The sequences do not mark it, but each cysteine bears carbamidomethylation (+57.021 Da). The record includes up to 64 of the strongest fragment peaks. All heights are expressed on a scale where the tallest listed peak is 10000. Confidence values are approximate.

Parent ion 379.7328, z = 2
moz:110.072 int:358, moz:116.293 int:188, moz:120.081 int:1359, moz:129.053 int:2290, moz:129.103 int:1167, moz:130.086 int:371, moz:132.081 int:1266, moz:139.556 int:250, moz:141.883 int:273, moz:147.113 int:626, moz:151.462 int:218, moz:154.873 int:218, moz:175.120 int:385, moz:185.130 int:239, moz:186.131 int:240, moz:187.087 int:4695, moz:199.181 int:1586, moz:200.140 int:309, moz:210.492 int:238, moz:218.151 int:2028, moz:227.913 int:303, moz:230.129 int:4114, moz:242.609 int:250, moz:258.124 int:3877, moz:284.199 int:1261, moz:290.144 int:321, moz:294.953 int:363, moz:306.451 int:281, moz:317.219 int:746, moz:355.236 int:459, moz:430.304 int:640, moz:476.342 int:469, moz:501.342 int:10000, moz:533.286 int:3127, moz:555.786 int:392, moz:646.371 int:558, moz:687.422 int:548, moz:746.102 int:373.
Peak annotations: 147.113 y1; 218.151 y2; 317.219 y3; 430.304 y4; 501.342 y5; 687.422 y6; 258.124 b2; 129.103 y1-H2O; 130.086 y1-NH3; 200.140 y2-H2O; 230.129 a2; 185.130 int(AL); 284.199 int(ALV); 355.236 int(ALVA)
Suggested sequence: AWALVAK (99%)
Modified residues: none
Molecular formula: C37H59N9O8
Mass error: +3.1 ppm
Bonds covered: 6 of 6
Protein match: Armadillo repeat-containing X-linked protein 4 (ARMCX4, Q5H9R4)
Taxon: Homo sapiens
Precursor neutral mass: 757.451 Da
Order not fixed by the main ion series: none

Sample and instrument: organism=Homo sapiens. Protease for the digest: trypsin. Peptides were fragmented with HCD.